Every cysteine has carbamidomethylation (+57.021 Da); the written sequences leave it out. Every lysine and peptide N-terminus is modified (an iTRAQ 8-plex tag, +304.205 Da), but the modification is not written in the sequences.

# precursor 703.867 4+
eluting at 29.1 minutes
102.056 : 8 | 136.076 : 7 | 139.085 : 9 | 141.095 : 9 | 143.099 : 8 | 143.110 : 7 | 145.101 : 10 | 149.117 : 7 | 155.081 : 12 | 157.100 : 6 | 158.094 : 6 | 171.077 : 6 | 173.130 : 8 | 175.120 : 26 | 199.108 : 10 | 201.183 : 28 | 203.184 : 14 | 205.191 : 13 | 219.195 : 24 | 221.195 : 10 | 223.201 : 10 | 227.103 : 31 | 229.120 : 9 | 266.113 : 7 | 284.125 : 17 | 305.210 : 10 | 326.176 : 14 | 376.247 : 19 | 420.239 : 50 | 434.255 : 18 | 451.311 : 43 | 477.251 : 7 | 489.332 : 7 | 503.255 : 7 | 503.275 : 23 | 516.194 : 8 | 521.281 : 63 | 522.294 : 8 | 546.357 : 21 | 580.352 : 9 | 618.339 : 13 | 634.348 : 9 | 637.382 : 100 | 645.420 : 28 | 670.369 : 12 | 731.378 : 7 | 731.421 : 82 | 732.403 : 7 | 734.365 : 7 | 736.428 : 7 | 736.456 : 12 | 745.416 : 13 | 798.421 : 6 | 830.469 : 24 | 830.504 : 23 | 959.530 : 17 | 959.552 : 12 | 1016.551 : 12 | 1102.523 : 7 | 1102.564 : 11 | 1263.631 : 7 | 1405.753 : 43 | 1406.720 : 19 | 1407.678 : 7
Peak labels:
m/z 102.056: imm. E
m/z 155.081: internal-GP
m/z 199.108: internal-TP
m/z 227.103: internal-PE
m/z 266.113: internal-EGP-18
m/z 284.125: internal-EGP
m/z 305.210: tag ion
m/z 420.239: b1
m/z 451.311: y1
m/z 503.275: b2-18
m/z 521.281: b2
m/z 580.352: y2
m/z 618.339: b3
m/z 637.382: y3
m/z 731.421: b4
m/z 736.456: y4
m/z 830.504: b5
m/z 959.530: b6
m/z 1016.551: b7
m/z 1406.720: p^2
Proposed sequence: DTPLVEGPEVSTDTETTVGEK
Confidence: 99%
Formula: C106[13C]14H198N28[15N]2O46
Cleavages seen: 11 of 20
From protein: A kinase-anchoring proteins AKAP-5 and AKAP-12 calmodulin (CaM)-binding domain-containing protein (AKAP12, A0ABI7Y1Y1)
Taxon: Felis catus
Observed mass: 2811.439 Da
Order taken from the database: P8-T17

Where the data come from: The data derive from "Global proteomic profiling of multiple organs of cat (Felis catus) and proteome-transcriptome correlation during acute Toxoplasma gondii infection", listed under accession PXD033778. Sample from Felis catus. Recorded for this sample: time: 7 days post-infection. Protease used: trypsin. Instrument used: TripleTOF 5600.